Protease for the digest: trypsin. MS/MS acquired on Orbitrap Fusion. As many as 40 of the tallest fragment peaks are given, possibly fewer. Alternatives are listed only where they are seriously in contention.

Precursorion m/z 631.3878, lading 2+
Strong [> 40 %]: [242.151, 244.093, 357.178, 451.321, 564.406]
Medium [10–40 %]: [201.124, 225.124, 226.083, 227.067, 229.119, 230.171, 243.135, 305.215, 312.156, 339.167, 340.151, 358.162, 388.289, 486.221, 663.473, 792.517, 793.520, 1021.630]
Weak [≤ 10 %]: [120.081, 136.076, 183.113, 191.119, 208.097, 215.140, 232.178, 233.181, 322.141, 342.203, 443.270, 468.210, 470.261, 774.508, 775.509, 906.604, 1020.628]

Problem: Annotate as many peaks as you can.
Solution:
201.124 int(DI-28)
215.140 int(IE-28)
225.124 b2-17
229.119 int(DI)
242.151 b2
243.135 int(IE)
244.093 int(QD)
305.215 intact tag
339.167 b3-18
340.151 b3-17
342.203 int(IEV)
357.178 b3
358.162 int(DIE)
451.321 y1
470.261 b4
486.221 int(QDIE)
564.406 y2
663.473 y3
774.508 y4-18
792.517 y4
1020.628 y6

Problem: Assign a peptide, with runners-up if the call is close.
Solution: IQDIEVLK[TMTpro] [99%]